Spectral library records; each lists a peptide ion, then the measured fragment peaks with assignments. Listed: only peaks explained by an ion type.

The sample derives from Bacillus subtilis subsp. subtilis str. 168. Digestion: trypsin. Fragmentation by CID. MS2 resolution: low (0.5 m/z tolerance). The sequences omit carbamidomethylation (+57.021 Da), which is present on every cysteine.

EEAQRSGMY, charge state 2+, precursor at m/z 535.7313
406.9:3 y7++
526.6:100 precursor-H2O++
613.3:4 y5+
740.3:4 b7-H2O+
812.5:4 y7+
813.5:1 y7+ iso1
871.4:11 b8-H2O+
889.5:1 b8+
Conf.: 99%